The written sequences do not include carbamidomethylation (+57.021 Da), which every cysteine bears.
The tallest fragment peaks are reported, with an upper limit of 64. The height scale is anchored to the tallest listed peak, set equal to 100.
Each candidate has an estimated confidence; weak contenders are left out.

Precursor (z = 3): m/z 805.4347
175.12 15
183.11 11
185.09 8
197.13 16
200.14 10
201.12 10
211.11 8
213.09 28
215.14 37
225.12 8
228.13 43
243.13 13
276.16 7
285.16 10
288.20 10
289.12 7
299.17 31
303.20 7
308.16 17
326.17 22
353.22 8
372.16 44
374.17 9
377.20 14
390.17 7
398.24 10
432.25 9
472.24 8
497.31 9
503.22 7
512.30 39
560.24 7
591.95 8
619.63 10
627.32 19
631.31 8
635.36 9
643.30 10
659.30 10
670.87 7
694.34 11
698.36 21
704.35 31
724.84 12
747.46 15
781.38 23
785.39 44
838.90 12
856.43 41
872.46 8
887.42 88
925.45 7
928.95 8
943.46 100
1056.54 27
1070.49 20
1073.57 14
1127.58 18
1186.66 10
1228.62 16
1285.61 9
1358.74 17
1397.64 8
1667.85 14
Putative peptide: INAVVLHPDNITAISASADSHIR (prob. 99%)
Molecular formula: C104H172N32O34
Theoretical neutral mass: 2413.2714 Da
Precursor error: +4.5 ppm
Intensity explained: 59%
Bond coverage: 17 of 22
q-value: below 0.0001
From protein: Pre-mRNA-processing factor 19 (prp-19, Q10051)
Location: 254-276
Organism: Caenorhabditis elegans
Neutral mass: 2413.282 Da
Annotated peaks:
y9 943.46
y7 785.39
b2 228.13
y8 856.43
y4 512.30
internal IT 215.14
b3 299.17
internal PD 213.09
y10 1056.54
y6 698.36
y5 627.32
y11 1127.58
b13 1358.74
internal IT-H2O 197.13
y12 1228.62
y1 175.12
b7 747.46
y16 1667.85
b10 1073.57
internal IS-H2O 183.11
b11 1186.66
b4 398.24
a2 200.14
internal IS 201.12
y2 288.20
internal NAV 285.16
b5 497.31
y9(2+) 472.24
b2-NH3 211.11
internal PD-CO 185.09
b13-H2O(2+) 670.87
y9-H2O 925.45

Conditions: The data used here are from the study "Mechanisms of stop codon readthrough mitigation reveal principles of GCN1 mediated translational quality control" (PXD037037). Species in the dataset: Caenorhabditis elegans and Homo sapiens. Proteins were digested with trypsin. Spectra from Q Exactive HF, fragmentation method HCD.